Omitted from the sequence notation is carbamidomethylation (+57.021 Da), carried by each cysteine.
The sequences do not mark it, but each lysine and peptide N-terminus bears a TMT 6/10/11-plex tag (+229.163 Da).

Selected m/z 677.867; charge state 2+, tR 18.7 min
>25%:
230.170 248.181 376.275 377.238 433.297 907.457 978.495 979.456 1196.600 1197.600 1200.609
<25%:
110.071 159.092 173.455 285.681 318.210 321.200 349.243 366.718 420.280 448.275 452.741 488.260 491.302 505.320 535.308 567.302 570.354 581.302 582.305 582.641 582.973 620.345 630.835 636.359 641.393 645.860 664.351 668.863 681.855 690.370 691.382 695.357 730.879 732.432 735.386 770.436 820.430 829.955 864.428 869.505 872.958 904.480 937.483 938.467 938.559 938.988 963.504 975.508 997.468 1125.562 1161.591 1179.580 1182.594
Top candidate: FASEAEDK - very strong
Mods: only the fixed ones | Chemical formula: C54[13C]8H97N11[15N]2O20 | Monoisotopic mass: 1353.7182 Da | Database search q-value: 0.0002 | From protein: Leucine--tRNA ligase, cytoplasmic (LARS1, Q9P2J5) | Residues: 1040-1047 | Protein's organism: Homo sapiens
Assigned peaks: 230.17 [whole tag], 376.28 [y_1], 979.46 [b_7], 978.50 [y_7], 377.24 [b_1], 907.46 [y_6], 691.38 [y_4], 664.35 [b_4], 448.28 [b_2], 491.30 [y_2], 668.86 [precursor-H2O++], 864.43 [b_6], 349.24 [a_1], 735.39 [b_5], 636.36 [a_4], 535.31 [b_3], 820.43 [y_5], 620.35 [y_3], 420.28 [a_2]

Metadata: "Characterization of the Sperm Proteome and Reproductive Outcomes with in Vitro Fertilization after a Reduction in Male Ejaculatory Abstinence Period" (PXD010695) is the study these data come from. Source species: Homo sapiens. Sample conditions: material: sperm from semen; clinical group: normal. Enzyme used for proteolysis: trypsin. Instrument used: Orbitrap Fusion. Fragmentation used: HCD.